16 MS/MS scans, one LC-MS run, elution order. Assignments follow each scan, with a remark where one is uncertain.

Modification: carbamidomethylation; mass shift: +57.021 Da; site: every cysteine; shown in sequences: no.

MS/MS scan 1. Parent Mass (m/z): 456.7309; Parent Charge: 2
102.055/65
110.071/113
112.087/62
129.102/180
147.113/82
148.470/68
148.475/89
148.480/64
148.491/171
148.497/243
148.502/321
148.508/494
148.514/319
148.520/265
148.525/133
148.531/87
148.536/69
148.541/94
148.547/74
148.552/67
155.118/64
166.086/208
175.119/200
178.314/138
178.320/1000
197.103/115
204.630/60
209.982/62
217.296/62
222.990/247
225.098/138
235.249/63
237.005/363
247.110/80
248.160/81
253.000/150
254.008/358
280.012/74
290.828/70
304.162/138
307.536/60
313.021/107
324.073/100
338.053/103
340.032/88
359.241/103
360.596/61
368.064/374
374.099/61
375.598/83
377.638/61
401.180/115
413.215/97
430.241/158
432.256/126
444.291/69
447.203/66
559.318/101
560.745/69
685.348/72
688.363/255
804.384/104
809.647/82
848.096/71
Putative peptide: SHEDVVAR
Conf.: more likely than not, 80%
Marked peaks: 688.363 [y6] | 175.119 [y1] | 225.098 [b2] | 197.103 [a2] | 110.071 [imm. H] | 559.318 [y5] | 413.215 [y7 2+] | 444.291 [y4] | 102.055 [imm. E] | 112.087 [imm. R-NH3]

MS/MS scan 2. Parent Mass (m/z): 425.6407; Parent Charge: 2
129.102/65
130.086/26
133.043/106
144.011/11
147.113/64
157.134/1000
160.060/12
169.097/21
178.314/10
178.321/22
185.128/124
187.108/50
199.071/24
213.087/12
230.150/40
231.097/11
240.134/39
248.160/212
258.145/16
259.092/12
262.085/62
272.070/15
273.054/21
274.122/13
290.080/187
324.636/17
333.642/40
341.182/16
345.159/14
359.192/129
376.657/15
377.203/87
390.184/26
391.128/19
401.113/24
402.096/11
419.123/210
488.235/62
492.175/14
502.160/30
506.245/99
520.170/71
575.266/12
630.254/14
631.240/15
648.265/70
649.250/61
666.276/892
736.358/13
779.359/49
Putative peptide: unknown
Seems to contain ions of: AICEETK (2+), giving 147.113 [y1] | 185.128 [b2] | 248.160 [y2] | 345.159 [b3] | 377.203 [y3] | 506.245 [y4] | 666.276 [y5] | 779.359 [y6]

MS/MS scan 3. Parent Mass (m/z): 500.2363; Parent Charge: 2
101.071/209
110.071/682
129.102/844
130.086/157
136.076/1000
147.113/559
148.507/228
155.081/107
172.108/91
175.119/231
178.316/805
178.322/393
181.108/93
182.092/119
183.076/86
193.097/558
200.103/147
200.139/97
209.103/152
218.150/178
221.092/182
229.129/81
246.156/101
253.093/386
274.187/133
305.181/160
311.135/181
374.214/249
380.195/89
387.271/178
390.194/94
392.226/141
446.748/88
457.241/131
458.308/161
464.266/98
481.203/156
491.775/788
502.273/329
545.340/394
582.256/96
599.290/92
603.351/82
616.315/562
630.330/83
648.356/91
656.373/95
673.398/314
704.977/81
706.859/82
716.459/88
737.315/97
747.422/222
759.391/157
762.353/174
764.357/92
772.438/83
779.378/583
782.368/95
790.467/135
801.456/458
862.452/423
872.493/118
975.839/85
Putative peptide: GYYNQGAAR
Conf.: highly likely, 95%
Residues the ladder does not order: G1-Y2, G6-A7
Marked peaks: 136.076 [imm. Y] | 779.378 [y7] | 616.315 [y6] | 193.097 [a2] | 502.273 [y5] | 374.214 [y4] | 175.119 [y1] | 101.071 [imm. Q] | 221.092 [b2] | 762.353 [y7-NH3] | 200.103 [internal GAA] | 246.156 [y2] | 390.194 [y7 2+] | 599.290 [y6-NH3] | 229.129 [y2-NH3]
Likely co-fragmented peptide: HDVETLSAK (2+), giving 147.113 [y1] | 218.150 [y2] | 253.093 [b2] | 305.181 [y3] | 481.203 [b4] | 648.356 [y6] | 747.422 [y7] | 782.368 [b7] | 862.452 [y8]

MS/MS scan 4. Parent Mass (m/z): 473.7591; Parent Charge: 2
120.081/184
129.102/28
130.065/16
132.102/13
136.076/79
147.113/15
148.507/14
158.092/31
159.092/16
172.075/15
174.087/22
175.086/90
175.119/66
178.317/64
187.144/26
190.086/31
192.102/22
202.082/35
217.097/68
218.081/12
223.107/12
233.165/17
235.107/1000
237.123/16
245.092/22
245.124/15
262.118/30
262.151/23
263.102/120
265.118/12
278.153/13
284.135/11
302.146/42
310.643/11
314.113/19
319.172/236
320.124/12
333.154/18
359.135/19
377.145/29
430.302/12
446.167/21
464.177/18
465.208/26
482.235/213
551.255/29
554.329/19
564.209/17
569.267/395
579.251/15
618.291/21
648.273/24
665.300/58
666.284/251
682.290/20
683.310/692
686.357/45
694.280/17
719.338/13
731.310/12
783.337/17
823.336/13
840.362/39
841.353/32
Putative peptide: LLREDGSR at M+1
Conf.: less likely, 25%
Also possible: LFSQAPQR (less likely, 15%)
Marked peaks (top candidate): 319.172 [y3] | 175.119 [y1] | 302.146 [y3-NH3] | 158.092 [y1-NH3] | 262.151 [y2] | 245.124 [y2-NH3] | 719.338 [y6]
Likely co-fragmented peptide: DFNSYGSR (2+), giving 263.102 [b2] | 377.145 [b3] | 464.177 [b4] | 482.235 [y4] | 569.267 [y5] | 683.310 [y6]

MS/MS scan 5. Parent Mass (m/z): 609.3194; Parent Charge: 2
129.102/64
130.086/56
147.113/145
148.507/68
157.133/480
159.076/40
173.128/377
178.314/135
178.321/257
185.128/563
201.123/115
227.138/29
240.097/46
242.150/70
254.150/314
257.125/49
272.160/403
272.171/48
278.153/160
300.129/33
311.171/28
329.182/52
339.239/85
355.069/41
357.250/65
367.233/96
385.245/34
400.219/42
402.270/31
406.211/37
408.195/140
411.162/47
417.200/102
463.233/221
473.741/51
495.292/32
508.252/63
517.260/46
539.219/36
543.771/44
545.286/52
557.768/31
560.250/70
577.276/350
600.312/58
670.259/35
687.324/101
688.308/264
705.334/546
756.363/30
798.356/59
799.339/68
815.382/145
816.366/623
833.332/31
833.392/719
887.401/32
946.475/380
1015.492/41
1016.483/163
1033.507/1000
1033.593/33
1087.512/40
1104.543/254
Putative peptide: no confident match

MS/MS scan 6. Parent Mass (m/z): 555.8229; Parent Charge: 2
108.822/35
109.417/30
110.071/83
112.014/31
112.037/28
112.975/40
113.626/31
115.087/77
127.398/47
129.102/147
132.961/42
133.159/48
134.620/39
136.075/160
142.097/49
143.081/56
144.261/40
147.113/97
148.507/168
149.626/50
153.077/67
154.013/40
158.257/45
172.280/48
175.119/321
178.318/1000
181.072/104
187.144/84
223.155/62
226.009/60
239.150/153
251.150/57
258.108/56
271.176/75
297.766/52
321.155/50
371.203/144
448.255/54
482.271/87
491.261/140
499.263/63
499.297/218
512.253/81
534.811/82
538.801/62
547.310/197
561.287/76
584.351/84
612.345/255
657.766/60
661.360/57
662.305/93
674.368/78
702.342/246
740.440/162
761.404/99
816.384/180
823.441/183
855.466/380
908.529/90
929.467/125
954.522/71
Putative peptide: VRDQLPNLR
Conf.: highly likely, 95%
Residues the ladder does not order: V1-R2, P6-N7
Marked peaks: 855.466 [y7] | 175.119 [y1] | 612.345 [b5] | 499.297 [y4] | 547.310 [parent-NH3 2+] | 823.441 [b7] | 740.440 [y6] | 239.150 [b2-NH3] | 371.203 [b3] | 482.271 [y4-NH3] | 584.351 [a5] | 271.176 [y2-NH3] | 499.263 [b4]

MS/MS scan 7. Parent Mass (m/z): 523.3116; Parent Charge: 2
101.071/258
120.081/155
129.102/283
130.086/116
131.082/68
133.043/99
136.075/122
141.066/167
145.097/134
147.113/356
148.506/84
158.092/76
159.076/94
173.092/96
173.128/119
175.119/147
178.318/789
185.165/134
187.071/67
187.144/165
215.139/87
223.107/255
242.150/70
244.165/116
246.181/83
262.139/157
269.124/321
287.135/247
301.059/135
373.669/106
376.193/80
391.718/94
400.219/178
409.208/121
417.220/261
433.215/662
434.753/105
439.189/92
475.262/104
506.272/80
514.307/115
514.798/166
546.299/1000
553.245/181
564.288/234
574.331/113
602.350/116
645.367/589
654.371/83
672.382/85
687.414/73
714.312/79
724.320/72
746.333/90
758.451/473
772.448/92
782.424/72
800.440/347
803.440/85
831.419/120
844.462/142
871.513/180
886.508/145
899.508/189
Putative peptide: RLPFGTQVK
Conf.: more likely than not, 80%
Marked peaks: 147.113 [y1] | 800.440 [b7] | 129.102 [y1-H2O] | 101.071 [imm. Q] | 899.508 [b8] | 871.513 [a8] | 514.798 [parent-NH3 2+] | 120.081 [imm. F] | 130.086 [y1-NH3] | 391.718 [b7-H2O 2+] | 772.448 [a7] | 672.382 [b6] | 654.371 [b6-H2O] | 246.181 [y2] | 782.424 [b7-H2O]

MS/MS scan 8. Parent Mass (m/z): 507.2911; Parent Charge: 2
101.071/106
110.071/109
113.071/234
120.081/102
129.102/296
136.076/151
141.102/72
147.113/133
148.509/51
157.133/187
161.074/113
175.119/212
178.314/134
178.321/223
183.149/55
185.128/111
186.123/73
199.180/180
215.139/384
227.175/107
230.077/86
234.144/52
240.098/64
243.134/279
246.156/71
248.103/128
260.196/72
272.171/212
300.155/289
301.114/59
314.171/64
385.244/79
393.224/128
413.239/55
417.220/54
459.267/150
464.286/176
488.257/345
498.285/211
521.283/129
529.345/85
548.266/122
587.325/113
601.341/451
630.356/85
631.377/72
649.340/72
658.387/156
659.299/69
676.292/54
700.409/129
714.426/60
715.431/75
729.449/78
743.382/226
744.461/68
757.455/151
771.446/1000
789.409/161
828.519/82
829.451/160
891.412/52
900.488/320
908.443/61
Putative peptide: IEGLIANQR
Conf.: almost certain, 98%
Residues the ladder does not order: N7-Q8
Marked peaks: 771.446 [y7] | 601.341 [y5] | 215.139 [a2] | 488.257 [y4] | 900.488 [y8] | 300.155 [b3] | 243.134 [b2] | 175.119 [y1] | 498.285 [parent-H2O 2+] | 101.071 [imm. Q] | 385.244 [a4] | 714.426 [y6] | 413.239 [b4] | 417.220 [y3]
Likely co-fragmented peptide: GMTKEEYGSHCVQQFAR (4+), giving 246.156 [y2] | 393.224 [y3] | 521.283 [y4] | 649.340 [y5] | 676.292 [b6] | 908.443 [y7]

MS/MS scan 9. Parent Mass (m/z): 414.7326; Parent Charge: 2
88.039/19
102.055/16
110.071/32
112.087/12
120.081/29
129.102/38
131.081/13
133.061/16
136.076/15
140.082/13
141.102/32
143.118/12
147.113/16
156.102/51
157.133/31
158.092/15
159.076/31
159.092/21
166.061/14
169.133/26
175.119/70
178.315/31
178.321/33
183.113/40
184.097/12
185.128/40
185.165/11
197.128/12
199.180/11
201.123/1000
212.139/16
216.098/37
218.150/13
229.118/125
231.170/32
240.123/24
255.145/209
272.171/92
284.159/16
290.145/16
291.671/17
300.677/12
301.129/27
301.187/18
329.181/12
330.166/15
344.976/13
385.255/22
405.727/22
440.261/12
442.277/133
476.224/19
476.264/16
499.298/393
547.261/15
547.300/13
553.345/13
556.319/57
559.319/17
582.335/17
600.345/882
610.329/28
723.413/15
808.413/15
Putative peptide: DITGGLPR
Conf.: highly likely, 90%
Residues the ladder does not order: D1-I2
Marked peaks: 201.123 [a2] | 600.345 [y6] | 499.298 [y5] | 255.145 [y2-NH3] | 442.277 [y4] | 229.118 [b2] | 272.171 [y2] | 175.119 [y1] | 216.098 [internal TGG] | 159.076 [internal TG] | 385.255 [y3] | 405.727 [parent-H2O 2+] | 88.039 [a1] | 291.671 [y6-H2O 2+] | 582.335 [y6-H2O] | 158.092 [y1-NH3] | 330.166 [b3] | 131.081 [internal TG-CO] | 300.677 [y6 2+] | 329.181 [internal ITGG] | 112.087 [imm. R-NH3]

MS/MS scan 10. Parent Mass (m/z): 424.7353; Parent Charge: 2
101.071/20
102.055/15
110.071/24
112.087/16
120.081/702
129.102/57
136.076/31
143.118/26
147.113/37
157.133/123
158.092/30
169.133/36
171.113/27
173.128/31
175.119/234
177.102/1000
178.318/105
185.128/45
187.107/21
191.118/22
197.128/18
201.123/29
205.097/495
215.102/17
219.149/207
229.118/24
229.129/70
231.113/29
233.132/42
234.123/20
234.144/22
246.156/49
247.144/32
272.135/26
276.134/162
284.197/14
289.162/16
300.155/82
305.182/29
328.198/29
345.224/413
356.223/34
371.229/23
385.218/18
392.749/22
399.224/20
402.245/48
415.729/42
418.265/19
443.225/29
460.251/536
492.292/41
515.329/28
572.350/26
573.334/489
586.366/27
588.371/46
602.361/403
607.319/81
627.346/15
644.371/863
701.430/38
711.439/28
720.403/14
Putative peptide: GFALDVAR
Conf.: highly likely, 95%
Residues the ladder does not order: G1-F2
Marked peaks: 177.102 [a2] | 644.371 [y6] | 120.081 [imm. F] | 460.251 [y4] | 205.097 [b2] | 573.334 [y5] | 345.224 [y3] | 175.119 [y1] | 276.134 [b3] | 157.133 [internal AL-CO] | 300.155 [internal ALD] | 229.129 [y2-NH3] | 246.156 [y2] | 185.128 [internal AL] | 415.729 [parent-H2O 2+] | 158.092 [y1-NH3] | 328.198 [y3-NH3] | 201.123 [internal LD-CO] | 443.225 [y4-NH3] | 171.113 [internal VA] | 143.118 [internal VA-CO] | 229.118 [internal LD] | 187.107 [internal DV-CO] | 399.224 [internal ALDV] | 215.102 [internal DV] | 112.087 [imm. R-NH3] | 627.346 [y6-NH3]

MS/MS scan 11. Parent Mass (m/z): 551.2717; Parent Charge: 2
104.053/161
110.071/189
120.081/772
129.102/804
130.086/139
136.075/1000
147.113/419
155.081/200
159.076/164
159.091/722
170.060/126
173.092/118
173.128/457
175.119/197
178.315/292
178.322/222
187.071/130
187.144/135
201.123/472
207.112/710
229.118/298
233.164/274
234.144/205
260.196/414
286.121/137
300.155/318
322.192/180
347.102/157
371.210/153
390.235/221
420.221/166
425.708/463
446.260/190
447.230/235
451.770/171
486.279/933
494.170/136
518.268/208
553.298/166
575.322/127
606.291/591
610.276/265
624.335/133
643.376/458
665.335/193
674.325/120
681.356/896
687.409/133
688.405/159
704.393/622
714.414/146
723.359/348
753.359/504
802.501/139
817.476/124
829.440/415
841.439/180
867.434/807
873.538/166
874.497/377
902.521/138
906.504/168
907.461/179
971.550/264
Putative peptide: AYWGAYGVSK
Conf.: almost certain, 98%
Residues the ladder does not order: A1-Y2, G7-V8
Marked peaks: 136.075 [imm. Y] | 681.356 [y7] | 867.434 [y8] | 129.102 [y1-H2O] | 159.091 [imm. W] | 207.112 [a2] | 425.708 [y8-NH3 2+] | 147.113 [y1] | 390.235 [y4] | 234.144 [y2] | 553.298 [y5] | 130.086 [y1-NH3] | 624.335 [y6]
Likely co-fragmented peptide: MPGIGGLGATTK (2+), giving 286.121 [b3] | 704.393 [y8] | 817.476 [y9] | 874.497 [y10] | 971.550 [y11]

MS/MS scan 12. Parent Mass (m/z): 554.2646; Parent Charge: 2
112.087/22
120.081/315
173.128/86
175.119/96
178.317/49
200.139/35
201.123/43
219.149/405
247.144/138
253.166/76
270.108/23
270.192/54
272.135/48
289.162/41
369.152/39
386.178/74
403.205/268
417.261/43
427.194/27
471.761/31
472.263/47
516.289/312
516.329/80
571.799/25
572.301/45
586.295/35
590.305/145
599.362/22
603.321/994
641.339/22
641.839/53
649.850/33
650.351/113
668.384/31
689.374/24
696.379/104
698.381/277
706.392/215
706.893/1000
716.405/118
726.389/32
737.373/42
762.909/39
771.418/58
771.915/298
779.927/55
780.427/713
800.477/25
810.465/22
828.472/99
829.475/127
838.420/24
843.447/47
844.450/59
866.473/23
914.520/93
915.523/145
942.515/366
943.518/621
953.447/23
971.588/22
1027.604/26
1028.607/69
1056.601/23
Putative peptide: GPDTFPFNGR
Conf.: more likely than not, 75%
Marked peaks: 120.081 [imm. F] | 590.305 [y5] | 175.119 [y1] | 737.373 [y6] | 838.420 [y7] | 270.108 [b3] | 953.447 [y8] | 112.087 [imm. R-NH3]
Likely co-fragmented peptide: VFLRPGTGNISINNR (3+), giving 247.144 [b2] | 289.162 [y2] | 403.205 [y3] | 516.289 [y4] | 516.329 [b4] | 603.321 [y5] | 716.405 [y6] | 828.472 [b8] | 942.515 [b9]

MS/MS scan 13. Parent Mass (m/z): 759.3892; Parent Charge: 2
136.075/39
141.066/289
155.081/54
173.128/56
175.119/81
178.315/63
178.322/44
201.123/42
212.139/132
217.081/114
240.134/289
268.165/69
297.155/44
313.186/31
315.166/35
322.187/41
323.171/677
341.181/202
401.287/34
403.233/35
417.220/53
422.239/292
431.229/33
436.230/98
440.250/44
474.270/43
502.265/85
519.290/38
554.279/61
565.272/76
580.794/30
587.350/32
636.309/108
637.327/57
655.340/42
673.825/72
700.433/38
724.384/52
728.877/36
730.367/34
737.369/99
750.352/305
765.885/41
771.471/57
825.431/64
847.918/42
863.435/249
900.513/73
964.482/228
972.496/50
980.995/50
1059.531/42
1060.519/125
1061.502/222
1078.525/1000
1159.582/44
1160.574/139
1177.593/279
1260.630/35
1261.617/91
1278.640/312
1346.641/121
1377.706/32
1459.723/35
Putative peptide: unassigned

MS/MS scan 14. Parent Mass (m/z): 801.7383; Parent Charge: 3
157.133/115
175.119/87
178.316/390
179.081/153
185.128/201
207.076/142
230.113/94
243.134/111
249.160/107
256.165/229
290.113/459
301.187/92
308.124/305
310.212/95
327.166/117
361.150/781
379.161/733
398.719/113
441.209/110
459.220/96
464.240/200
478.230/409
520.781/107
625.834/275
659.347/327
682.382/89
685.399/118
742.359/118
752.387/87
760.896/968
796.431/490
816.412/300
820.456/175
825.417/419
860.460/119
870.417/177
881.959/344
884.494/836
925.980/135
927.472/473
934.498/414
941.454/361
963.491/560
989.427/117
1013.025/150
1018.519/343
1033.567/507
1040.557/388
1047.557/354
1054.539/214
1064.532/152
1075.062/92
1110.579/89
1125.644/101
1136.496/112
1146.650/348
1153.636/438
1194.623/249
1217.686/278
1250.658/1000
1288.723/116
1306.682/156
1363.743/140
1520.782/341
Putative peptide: no reliable match

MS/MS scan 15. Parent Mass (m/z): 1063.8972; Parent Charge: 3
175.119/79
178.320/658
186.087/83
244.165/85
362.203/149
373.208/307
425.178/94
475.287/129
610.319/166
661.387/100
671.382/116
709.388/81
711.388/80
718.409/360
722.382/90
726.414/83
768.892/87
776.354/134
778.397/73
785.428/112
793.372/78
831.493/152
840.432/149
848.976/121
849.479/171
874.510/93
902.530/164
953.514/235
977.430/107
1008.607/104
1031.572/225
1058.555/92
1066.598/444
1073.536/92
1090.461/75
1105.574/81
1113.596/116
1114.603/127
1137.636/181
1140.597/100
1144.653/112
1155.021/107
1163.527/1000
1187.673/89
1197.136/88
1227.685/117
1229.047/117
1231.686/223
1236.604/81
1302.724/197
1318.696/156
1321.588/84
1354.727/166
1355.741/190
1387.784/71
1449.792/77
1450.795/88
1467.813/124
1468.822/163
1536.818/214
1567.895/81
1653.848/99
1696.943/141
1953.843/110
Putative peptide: no confident match

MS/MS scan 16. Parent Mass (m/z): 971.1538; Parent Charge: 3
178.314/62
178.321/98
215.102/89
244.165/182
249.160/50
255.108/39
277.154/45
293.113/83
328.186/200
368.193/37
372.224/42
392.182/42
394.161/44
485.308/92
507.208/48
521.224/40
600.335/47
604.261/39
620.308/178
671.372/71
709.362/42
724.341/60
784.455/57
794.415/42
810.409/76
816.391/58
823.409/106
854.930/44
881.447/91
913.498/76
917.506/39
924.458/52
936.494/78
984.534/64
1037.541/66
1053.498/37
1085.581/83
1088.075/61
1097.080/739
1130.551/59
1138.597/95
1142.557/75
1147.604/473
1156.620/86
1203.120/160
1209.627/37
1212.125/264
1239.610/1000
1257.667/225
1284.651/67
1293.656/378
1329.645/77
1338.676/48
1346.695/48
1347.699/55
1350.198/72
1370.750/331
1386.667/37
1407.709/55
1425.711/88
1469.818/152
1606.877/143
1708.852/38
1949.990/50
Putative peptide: no peptide assigned
Seems to contain ions of: VDIYETPFDNLHVITATAELADLQPK (3+), giving 215.102 [b2] | 244.165 [y2] | 328.186 [b3] | 372.224 [y3] | 485.308 [y4] | 600.335 [y5] | 671.372 [y6] | 784.455 [y7] | 913.498 [y8] | 984.534 [y9] | 1085.581 [y10] | 1156.620 [y11] | 1257.667 [y12] | 1370.750 [y13] | 1469.818 [y14] | 1606.877 [y15]

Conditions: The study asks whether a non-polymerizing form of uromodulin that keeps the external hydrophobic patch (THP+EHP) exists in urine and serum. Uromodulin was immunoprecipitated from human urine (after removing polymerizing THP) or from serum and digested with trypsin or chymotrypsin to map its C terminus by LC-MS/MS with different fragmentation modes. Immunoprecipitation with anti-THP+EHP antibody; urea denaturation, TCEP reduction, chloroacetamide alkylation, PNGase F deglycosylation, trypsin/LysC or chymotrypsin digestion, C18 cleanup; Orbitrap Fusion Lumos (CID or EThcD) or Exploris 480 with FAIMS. The proteins underwent trypsin digestion. The fragmentation method was HCD.